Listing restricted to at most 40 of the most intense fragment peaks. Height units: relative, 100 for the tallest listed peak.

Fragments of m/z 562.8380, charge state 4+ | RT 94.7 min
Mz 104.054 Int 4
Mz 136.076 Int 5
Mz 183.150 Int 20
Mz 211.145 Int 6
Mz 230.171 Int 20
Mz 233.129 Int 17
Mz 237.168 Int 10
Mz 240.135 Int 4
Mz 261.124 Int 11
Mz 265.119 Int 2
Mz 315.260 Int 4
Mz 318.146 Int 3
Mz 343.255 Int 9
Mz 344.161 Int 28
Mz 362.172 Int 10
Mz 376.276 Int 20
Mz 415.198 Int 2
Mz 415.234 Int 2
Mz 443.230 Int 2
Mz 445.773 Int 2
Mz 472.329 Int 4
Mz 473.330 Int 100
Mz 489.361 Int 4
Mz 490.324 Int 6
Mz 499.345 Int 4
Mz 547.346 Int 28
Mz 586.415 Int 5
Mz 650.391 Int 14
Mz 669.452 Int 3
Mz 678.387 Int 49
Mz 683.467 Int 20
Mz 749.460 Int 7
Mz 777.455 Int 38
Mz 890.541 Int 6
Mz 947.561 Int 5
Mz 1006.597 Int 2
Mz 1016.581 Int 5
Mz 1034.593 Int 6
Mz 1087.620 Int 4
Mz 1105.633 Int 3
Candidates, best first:
  [TMT6plex]-LFGMVLGSAPYTVPLPK[TMT6plex], very high
Modified residues: a TMT 6/10/11-plex tag on the N-terminus and a TMT 6/10/11-plex tag on K17 | Matched intensity: 94% | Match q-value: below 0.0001 | Source protein: MICOS complex subunit Mic60 (Immt, Q8CAQ8) | Neutral mass: 2247.323 Da
Annotation:
immonium M: 104.054
immonium Y: 136.076
int PL-CO: 183.150
int PL: 211.145
cleaved tag: 230.171
int PY-CO: 233.129
y2^2: 237.168
int PY: 261.124
int YT: 265.119
a1: 315.260
b1: 343.255
int PYT-H2O: 344.161
int PYT: 362.172
y1: 376.276
y2: 473.330
b2: 490.324
b3: 547.346
y3: 586.415
a4: 650.391
b4: 678.387
y4: 683.467
a5: 749.460
b5: 777.455
b6: 890.541
b7: 947.561
a8: 1006.597
b8-H2O: 1016.581
b8: 1034.593
b9-H2O: 1087.620
b9: 1105.633

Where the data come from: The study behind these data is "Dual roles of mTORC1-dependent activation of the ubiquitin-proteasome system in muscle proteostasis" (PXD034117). This one is from Mus musculus. The digest was prepared with trypsin. Instrument for these spectra: Q Exactive HF.